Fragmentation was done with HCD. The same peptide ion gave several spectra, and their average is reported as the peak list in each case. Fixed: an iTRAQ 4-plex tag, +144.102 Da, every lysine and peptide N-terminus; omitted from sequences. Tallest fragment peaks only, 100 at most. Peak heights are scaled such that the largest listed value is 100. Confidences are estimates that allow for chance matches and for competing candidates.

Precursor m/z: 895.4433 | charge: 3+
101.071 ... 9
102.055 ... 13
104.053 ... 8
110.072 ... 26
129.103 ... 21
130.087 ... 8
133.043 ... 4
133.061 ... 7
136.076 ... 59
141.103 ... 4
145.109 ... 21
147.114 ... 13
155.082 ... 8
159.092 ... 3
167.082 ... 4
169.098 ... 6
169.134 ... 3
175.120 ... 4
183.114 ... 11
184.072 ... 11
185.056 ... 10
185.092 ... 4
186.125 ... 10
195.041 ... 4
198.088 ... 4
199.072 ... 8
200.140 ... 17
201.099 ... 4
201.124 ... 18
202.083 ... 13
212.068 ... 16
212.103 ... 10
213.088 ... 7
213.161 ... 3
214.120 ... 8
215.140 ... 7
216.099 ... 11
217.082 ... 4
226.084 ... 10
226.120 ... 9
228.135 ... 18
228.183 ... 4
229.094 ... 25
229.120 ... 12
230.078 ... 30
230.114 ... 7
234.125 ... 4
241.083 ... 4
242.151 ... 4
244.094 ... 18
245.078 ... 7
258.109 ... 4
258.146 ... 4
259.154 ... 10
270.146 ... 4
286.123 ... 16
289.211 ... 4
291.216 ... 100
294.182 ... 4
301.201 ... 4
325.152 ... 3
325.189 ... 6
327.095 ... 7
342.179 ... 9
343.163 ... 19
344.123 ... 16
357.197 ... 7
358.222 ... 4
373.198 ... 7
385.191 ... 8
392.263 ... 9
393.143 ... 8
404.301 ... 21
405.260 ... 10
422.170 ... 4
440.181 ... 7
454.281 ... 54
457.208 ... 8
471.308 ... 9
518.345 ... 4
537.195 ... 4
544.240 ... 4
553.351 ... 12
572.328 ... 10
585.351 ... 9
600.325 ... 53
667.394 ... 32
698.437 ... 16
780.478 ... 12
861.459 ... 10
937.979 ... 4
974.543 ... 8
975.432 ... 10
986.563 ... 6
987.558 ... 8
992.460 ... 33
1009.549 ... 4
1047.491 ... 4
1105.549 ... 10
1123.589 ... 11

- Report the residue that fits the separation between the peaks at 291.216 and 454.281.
  Gap: 163.065 | Match: tyrosine (Y) | Residue mass: 163.063

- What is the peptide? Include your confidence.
  - NNNIYNDINDNINNDINVYK: near certain, 99%

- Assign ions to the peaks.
  136.076 imm(Y) | 145.109 cleaved tag | 259.154 b1 | 291.216 y1 | 342.179 int. NNI | 343.163 int. NDI | 344.123 int. NDN | 373.198 b2 | 393.143 int. YND | 454.281 y2 | 457.208 int. NDIN | 553.351 y3 | 572.328 a4 | 600.325 b4 | 667.394 y4 | 780.478 y5 | 975.432 b7-17 | 992.460 b7 | 1009.549 y7 | 1105.549 b8 | 1123.589 y8

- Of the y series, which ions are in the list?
  y1, y2, y3, y4, y5, y7 and y8.